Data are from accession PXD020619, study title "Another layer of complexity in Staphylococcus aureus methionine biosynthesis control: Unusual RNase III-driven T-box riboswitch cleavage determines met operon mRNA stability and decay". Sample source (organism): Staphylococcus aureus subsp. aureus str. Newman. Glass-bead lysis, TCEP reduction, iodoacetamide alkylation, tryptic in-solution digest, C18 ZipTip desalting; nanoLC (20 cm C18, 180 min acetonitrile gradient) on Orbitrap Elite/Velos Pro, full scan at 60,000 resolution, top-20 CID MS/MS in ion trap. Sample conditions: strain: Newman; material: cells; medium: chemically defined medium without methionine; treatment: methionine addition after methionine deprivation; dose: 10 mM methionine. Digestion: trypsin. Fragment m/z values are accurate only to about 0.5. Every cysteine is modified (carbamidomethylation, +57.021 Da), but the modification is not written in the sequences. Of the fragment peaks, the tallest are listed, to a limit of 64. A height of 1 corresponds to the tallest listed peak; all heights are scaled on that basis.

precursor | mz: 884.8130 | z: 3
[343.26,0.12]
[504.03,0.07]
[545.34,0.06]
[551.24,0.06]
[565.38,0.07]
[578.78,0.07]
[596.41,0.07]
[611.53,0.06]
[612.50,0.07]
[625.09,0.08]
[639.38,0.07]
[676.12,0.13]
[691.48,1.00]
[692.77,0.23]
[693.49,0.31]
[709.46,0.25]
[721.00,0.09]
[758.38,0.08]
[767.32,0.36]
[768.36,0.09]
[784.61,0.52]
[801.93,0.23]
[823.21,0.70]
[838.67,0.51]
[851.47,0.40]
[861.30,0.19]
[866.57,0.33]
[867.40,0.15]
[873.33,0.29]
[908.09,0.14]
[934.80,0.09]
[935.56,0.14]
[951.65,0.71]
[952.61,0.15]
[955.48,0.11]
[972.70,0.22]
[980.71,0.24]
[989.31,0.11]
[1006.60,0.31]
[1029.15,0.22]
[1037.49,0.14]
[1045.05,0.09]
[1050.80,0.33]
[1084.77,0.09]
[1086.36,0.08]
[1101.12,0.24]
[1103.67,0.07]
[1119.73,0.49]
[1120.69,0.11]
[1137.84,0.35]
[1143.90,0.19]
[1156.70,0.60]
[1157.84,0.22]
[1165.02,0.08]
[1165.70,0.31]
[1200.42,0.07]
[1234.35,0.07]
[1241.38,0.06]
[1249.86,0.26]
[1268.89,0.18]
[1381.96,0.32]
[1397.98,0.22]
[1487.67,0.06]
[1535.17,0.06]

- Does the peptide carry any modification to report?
  Affirmative: a heavy SILAC label on K11 and a heavy SILAC label on K23.

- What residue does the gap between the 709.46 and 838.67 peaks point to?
  Observed 129.21, residue mass 129.04, matched to glutamate (E).

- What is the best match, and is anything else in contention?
  #1 ANHEQIIEAIK[Label:13C(6)15N(2)]EMSVLELNDLVK[Label:13C(6)15N(2)] - confident

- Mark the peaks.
  504.03: b9++; 596.41: y5; 693.49: b6; 709.46: y6; 767.32: y13++; 801.93: b14++; 823.21: y21+++; 838.67: y7; 851.47: b15++; 861.30: y22+++; 908.09: b16++; 935.56: b8; 951.65: y8; 952.61: y8 M+1; 972.70: b17++; 980.71: y17++; 1006.60: b9; 1029.15: b18++; 1037.49: y18++; 1050.80: y9; 1086.36: b19++; 1101.12: y19++; 1119.73: b10; 1120.69: b10 M+1; 1137.84: y10; 1143.90: b20++; 1165.70: y20++; 1200.42: b21++; 1234.35: y21++; 1249.86: b22++; 1268.89: y11; 1397.98: y12

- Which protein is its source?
  Large ribosomal subunit protein bL12 (rplL, A6QEJ2), residues 2 to 24.